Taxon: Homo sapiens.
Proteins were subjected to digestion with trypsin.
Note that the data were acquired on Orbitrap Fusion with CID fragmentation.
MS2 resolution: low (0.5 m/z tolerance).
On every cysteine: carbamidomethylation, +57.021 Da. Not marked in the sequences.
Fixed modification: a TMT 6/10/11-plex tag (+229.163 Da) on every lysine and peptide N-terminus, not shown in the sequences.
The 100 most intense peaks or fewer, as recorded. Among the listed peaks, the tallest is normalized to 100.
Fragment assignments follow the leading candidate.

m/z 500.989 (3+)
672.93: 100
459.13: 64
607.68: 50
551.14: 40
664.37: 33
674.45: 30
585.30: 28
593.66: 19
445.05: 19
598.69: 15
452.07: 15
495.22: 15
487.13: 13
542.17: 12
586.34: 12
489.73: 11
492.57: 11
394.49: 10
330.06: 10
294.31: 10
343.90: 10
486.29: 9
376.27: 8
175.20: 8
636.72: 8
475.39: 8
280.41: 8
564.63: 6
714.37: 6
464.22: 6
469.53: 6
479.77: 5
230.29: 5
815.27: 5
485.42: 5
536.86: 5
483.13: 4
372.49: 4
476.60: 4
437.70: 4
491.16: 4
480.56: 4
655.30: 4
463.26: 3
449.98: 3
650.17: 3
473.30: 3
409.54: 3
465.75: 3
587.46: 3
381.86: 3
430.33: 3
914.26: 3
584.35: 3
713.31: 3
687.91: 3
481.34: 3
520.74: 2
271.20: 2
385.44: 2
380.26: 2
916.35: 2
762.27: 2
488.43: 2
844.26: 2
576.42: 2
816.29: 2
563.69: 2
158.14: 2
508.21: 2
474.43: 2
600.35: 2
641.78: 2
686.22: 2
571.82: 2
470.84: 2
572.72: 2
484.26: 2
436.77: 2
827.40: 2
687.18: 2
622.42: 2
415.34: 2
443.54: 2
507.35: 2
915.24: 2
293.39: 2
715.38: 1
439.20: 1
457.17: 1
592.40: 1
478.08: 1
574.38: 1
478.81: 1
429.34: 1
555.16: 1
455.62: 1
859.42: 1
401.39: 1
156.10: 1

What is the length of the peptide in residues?
9 residues long.

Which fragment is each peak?
175.20 → y1 +R
488.43 → y4 +SIL
585.30 → y5 +P
714.37 → y6 +E
294.31 → b1++ +K
343.90 → b2++ +V
394.49 → b3++ +T
459.13 → b4++ +E
551.14 → b6++ +PS
607.68 → b7++ +I
664.37 → b8++ +L
271.20 → y2-NH3
495.22 → precursor-H2O+++
586.34 → y5 13C
715.38 → y6 13C

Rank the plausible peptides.
KVTEPSILR (prob. 99%)

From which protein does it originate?
Kinesin-like protein KIF1A (KIF1A, Q12756), residues 571 to 579.

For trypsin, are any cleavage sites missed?
The missed-cleavage count is 1, with no cut after K1.

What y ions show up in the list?
y1, y4, y5 and y6.

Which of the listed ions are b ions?
b1, b2, b3, b4, b6, b7 and b8.